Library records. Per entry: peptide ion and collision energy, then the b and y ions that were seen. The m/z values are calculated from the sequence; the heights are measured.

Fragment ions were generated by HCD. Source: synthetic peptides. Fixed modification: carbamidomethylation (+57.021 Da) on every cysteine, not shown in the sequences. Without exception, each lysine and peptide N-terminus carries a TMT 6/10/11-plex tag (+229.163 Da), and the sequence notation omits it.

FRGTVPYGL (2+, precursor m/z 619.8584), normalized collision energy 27
- 449.2395:100 y4
- 525.8004:96 b7 2+
- 554.3110:72 b8 2+
- 790.4773:58 b5
- 444.2687:45 b6 2+
- 395.7423:30 b5 2+
- 189.1234:25 y2
- 352.1867:10 y3
- 1050.5934:9 b7
- 132.1019:6 y1
- 691.4089:6 b4
- 346.2081:5 b4 2+
- 533.3397:5 b2
- 548.3079:5 y5
- 1107.6149:5 b8
- 377.2386:3 b1
- 590.3612:2 b3

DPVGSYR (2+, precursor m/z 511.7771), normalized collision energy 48
- 345.1971:100 b1
- 678.3569:97 y6
- 175.1190:56 y1
- 442.2499:29 b2
- 598.3398:26 b4
- 541.3184:13 b3
- 482.2358:10 y4
- 685.3718:10 b5
- 338.1823:8 y2
- 581.3042:6 y5
- 425.2143:3 y3

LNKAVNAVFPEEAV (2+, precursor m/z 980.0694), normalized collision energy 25
- 708.4424:100 b9 2+
- 544.2613:67 y5
- 634.9082:48 b8 2+
- 886.0114:48 b12 2+
- 921.5299:46 b13 2+
- 1415.8774:40 b9
- 691.3297:29 y6
- 1268.8091:28 b8
- 821.4901:23 b11 2+
- 585.3740:15 b7 2+
- 984.6606:7 b5
- 1169.7407:6 b7
- 756.9688:4 b10 2+
- 1098.7035:4 b6
- 343.2543:3 b1
- 814.5551:3 b3
- 885.5922:3 b4
- 318.1660:2 y3
- 457.2972:2 b2
- 790.3981:1 y7

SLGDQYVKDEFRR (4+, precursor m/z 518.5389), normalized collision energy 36
- 602.3347:100 b4
- 304.1692:70 y4 2+
- 239.6479:50 y3 2+
- 490.6069:44 y9 3+
- 175.1190:41 y1
- 730.3933:36 b5
- 732.9086:35 b9 2+
- 487.3078:29 b3
- 430.2863:20 b2
- 540.3116:18 y6 2+
- 589.8458:18 y7 2+
- 317.2022:17 b1
- 671.3774:16 y8 2+
- 633.0122:13 b12 3+
- 893.4566:12 b6
- 797.4299:11 b10 2+
- 735.4067:8 y9 2+
- 585.6511:6 y12 3+
- 607.3311:6 y4
- 393.5663:5 y7 3+
- 447.9207:5 y8 3+
- 361.6826:4 y5 2+
- 478.2885:4 y3
- 675.3951:4 b8 2+
- 722.3580:4 y5
- 821.4310:4 y11 2+
- 992.5250:4 b7
- 528.9492:3 y10 3+
- 870.9641:3 b11 2+
- 877.9730:3 y12 2+
- 166.1137:2 y2 2+
- 360.5435:2 y6 3+
- 547.9564:2 y11 3+
- 331.2201:1 y2

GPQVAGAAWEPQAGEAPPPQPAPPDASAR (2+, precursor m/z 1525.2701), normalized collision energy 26
- 1300.6644:100 y13
- 1196.6261:71 b10
- 1749.8757:57 b16
- 881.4476:43 y9
- 404.2252:29 y4
- 713.3577:29 y7
- 1853.9141:29 y19
- 1067.5835:14 b9
- 1371.7015:14 y14
- 1678.8386:14 b15

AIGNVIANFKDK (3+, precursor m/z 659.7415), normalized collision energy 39
- 376.2757:100 y1
- 301.2073:72 b1
- 684.4242:61 b5
- 585.3558:58 b4
- 414.2914:42 b2
- 801.4744:39 b11 2+
- 782.4666:33 y10 2+
- 491.3027:28 y2
- 590.8582:25 y6 2+
- 647.4002:22 y7 2+
- 797.5082:22 b6
- 555.3396:19 y5 2+
- 839.0086:19 y11 2+
- 471.3128:17 b3
- 1180.7090:17 y6
- 498.3181:14 y4 2+
- 868.5453:14 b7
- 743.9609:11 b10 2+
- 848.5605:11 y3
- 1109.6719:11 y5
- 424.7839:8 y3 2+
- 696.9344:8 y8 2+
- 753.9559:8 y9 2+
- 982.5883:8 b8
- 995.6290:6 y4
- 1293.7931:6 y7
- 1129.6567:3 b9

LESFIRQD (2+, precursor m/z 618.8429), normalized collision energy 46
- 559.3289:100 b3
- 706.3973:57 b4
- 472.2969:54 b2
- 343.2543:24 b1
- 765.3890:24 y6
- 819.4814:13 b5
- 894.4316:11 y7
- 418.2045:9 y3
- 134.0448:8 y1
- 488.2949:7 b6 2+
- 262.1034:6 y2

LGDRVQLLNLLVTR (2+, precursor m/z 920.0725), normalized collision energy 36
- 662.9248:100 y11 2+
- 175.1190:73 y1
- 732.9586:70 b11 2+
- 676.4166:65 b10 2+
- 619.8746:57 b9 2+
- 515.3027:48 b3
- 782.4928:44 b12 2+
- 1168.7412:28 y10
- 343.2543:26 b1
- 1665.0260:20 b13
- 833.0167:16 b13 2+
- 1069.6729:16 y9
- 1324.8423:16 y11
- 276.1666:14 y2
- 562.8531:13 b8 2+
- 671.4038:13 b4
- 1238.7418:13 b9
- 1351.8259:12 b10
- 828.5302:10 y7
- 1464.9099:10 b11
- 1124.6989:9 b8
- 941.6143:7 y8
- 488.3191:6 y4
- 601.4032:6 y5
- 375.2350:5 y3
- 506.3111:5 b7 2+

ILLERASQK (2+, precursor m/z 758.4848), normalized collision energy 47
- 343.2543:100 b1
- 456.3383:86 b2
- 569.4224:39 b3
- 376.2757:36 y1
- 698.4650:26 b4
- 662.4034:19 y4
- 591.3663:17 y3
- 504.3343:13 y2
- 854.5661:8 b5
- 1012.6353:5 b7
- 409.7559:4 y5 2+
- 1060.6312:4 y7
- 1140.6938:4 b8
- 1173.7153:4 y8
- 818.5046:3 y5

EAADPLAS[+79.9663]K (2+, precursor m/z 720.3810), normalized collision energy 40
- 616.3140:100 b4
- 359.2128:34 b1
- 430.2499:25 b2
- 376.2757:22 y1
- 501.2870:17 b3
- 826.4508:8 b6
- 713.3668:5 b5
- 897.4879:3 b7

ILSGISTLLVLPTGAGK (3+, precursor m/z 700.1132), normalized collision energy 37
- 759.4562:100 y6
- 456.3383:59 b2
- 343.2543:41 b1
- 901.5556:25 b7
- 561.3558:24 y4
- 1014.6396:23 b8
- 600.3918:16 b4
- 662.4034:16 y5
- 1127.7238:16 b9
- 380.2318:15 y6 2+
- 713.4759:13 b5
- 872.5403:12 y7
- 504.3343:8 y3
- 1226.7921:8 b10
- 800.5079:7 b6
- 376.2757:6 y1
- 971.6087:4 y8
- 436.7738:3 y7 2+
- 543.3704:3 b3
- 331.7054:1 y5 2+
- 1084.6927:1 y9
- 1339.8762:1 b11

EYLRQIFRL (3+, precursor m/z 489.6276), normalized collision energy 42
- 522.2761:100 b2
- 359.2128:87 b1
- 435.2714:46 y3
- 396.2343:45 b4 2+
- 460.2636:41 b5 2+
- 516.8056:25 b6 2+
- 635.3602:25 b3
- 676.4141:21 y5
- 590.3398:18 b7 2+
- 548.3555:17 y4
- 554.8349:10 y8 2+
- 288.2030:8 y2
- 416.7612:6 y6 2+
- 132.1019:5 y1
- 791.4613:4 b4
- 473.3033:2 y7 2+

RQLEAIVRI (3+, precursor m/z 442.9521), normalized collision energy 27
- 378.7319:100 b4 2+
- 470.7925:100 b6 2+
- 520.3267:100 b7 2+
- 571.3926:100 y5